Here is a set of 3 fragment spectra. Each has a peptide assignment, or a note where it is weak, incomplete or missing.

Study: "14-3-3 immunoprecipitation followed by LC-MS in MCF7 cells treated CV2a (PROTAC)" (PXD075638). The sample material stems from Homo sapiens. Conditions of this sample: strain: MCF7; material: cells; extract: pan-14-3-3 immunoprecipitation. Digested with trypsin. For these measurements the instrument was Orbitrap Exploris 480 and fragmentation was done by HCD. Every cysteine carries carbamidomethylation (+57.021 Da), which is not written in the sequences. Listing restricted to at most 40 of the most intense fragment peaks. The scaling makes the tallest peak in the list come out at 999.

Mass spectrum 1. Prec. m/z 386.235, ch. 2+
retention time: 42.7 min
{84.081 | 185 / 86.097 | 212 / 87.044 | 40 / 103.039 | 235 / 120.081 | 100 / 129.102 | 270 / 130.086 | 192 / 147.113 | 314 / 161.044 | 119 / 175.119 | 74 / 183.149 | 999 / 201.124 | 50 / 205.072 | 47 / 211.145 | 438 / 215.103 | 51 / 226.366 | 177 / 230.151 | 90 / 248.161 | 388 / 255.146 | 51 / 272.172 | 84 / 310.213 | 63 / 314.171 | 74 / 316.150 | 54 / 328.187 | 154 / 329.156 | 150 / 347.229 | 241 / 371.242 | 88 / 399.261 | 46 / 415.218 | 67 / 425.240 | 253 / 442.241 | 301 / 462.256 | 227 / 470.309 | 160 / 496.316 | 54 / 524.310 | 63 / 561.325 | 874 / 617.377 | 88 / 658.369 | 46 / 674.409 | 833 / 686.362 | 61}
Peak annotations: a2 at 183.149; y5 at 561.325; y6 at 674.409; b2 at 211.145; y2 at 248.161; y1 at 147.113; y1-H2O at 129.102; b4 at 425.240; y3 at 347.229; y4 at 462.256; imm L/I at 86.097; y1-NH3 at 130.086; imm K-NH3 at 84.081; internal-LVD at 328.187; y2-H2O at 230.151; internal-VDV at 314.171; internal-VDVT at 415.218; b5 at 524.310; b3 at 310.213; a5 at 496.316; internal-DVT at 316.150; internal-VD at 215.103; internal-VT at 201.124
Possible peptides:
1) PLVDVTK: high, 99%
Modified residues: none; Matched intensity: 77%; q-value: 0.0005

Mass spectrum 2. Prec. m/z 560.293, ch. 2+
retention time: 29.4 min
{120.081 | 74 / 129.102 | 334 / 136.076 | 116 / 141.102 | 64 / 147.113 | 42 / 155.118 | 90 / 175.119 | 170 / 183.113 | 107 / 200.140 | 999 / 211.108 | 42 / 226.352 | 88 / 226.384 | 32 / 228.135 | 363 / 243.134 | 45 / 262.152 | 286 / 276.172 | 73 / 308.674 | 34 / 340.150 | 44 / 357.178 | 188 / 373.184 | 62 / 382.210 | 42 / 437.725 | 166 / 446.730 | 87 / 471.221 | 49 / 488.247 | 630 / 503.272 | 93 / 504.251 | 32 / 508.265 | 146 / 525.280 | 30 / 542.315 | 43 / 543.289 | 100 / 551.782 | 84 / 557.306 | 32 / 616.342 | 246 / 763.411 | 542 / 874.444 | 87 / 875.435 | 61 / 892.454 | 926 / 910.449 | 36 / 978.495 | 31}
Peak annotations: a2 at 200.140; y7 at 892.454; y4 at 488.247; y6 at 763.411; b2 at 228.135; y2 at 262.152; y5 at 616.342; b3 at 357.178; y1 at 175.119; y7-H2O²⁺ at 437.725; y8²⁺ at 503.272; y7²⁺ at 446.730; y7-H2O at 874.444; prec-NH3²⁺ at 551.782; imm F at 120.081; internal-FK at 276.172; y3-H2O at 373.184; y7-NH3 at 875.435; y4-NH3 at 471.221; internal-IE at 243.134; b3-NH3 at 340.150; y6²⁺ at 382.210; b2-NH3 at 211.108; y5²⁺ at 308.674; b4 at 504.251
Possible peptides:
1) NIEFKPESR: high, 99%
Modified residues: none; Matched intensity: 81%; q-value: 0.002

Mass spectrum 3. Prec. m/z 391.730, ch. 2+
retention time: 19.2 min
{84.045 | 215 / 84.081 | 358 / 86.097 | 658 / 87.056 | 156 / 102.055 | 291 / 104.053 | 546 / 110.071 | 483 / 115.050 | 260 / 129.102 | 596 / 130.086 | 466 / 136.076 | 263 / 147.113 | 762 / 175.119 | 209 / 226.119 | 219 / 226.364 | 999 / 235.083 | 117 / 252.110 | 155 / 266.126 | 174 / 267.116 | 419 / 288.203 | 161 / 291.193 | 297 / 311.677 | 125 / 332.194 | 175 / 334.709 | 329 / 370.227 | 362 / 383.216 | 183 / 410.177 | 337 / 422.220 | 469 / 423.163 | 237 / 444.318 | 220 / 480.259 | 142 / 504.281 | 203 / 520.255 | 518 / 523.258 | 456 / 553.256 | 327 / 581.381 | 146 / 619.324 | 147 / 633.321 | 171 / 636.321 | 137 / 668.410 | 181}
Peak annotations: y1 at 147.113; imm L/I at 86.097; y1-H2O at 129.102; imm H at 110.071; y1-NH3 at 130.086; b5 at 523.258; imm K-NH3 at 84.081; b4 at 410.177; y6²⁺ at 334.709; y5²⁺ at 291.193; b1 at 115.050; y4 at 444.318; prec-NH3²⁺ at 383.216; y6 at 668.410; a1 at 87.056; y5 at 581.381
Possible peptides:
1) (+43.01)-ASHALIK: medium, 80%